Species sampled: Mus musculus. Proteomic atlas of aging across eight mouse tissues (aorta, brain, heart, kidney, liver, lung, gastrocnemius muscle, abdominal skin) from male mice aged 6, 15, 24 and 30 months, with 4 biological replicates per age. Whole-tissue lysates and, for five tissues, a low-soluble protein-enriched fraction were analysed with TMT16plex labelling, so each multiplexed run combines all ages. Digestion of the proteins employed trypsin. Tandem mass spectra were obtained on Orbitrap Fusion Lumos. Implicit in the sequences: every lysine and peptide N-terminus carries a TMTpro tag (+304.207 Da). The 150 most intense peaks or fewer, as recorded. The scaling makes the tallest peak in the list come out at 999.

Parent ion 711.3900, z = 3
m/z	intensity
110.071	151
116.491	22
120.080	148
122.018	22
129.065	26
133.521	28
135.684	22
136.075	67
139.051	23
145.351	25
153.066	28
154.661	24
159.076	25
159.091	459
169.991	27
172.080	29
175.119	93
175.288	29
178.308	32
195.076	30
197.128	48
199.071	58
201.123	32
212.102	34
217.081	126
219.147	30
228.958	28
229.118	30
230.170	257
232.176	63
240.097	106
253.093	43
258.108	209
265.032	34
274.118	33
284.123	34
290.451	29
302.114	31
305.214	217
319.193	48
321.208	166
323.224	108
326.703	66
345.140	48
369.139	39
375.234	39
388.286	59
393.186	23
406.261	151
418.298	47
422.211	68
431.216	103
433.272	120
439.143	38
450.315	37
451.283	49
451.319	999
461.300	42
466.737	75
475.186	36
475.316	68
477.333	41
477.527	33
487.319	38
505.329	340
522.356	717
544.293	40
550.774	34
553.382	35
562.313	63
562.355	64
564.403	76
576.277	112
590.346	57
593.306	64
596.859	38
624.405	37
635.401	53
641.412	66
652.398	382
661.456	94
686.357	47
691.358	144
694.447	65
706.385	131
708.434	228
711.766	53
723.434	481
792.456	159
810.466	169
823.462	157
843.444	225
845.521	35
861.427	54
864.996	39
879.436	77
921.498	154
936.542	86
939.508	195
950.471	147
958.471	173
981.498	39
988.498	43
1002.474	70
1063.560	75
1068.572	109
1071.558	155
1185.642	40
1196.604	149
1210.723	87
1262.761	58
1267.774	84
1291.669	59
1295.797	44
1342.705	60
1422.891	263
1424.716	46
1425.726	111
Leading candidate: TVFASEQELDWAK - 0.99
Formula: C85[13C]14H152N18[15N]4O29
Calculated monoisotopic mass: 2131.1447 Da
Mass error: +1.6 ppm
Share of listed intensity explained: 51%
Backbone bonds with an ion: 11 of 12
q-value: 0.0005
Taxon: Mus musculus
Precursor neutral mass: 2131.148 Da
Order not shown by the fragments: Q7-E8
Assigned peaks: 451.319 = y(1); 522.356 = y(2); 708.434 = y(3); 823.462 = y(4); 936.542 = y(5); 406.261 = b(1); 505.329 = b(2); 652.398 = b(3); 723.434 = b(4); 810.466 = b(5); 939.508 = b(6); 1196.604 = b(8); 1424.716 = b(10); 487.319 = b(2)-H2O; 792.456 = b(5)-H2O; 921.498 = b(6)-H2O; 477.333 = a(2); 624.405 = a(3); 159.076 = int AS; 199.071 = int SE-H2O; 201.123 = int LD-CO; 217.081 = int SE; 229.118 = int LD; 240.097 = int EQ-H2O; 258.108 = int EQ; 274.118 = int DW-CO; 302.114 = int DW; 345.140 = int SEQ; 120.080 = imm. F; 159.091 = imm. W; 305.214 = tag ion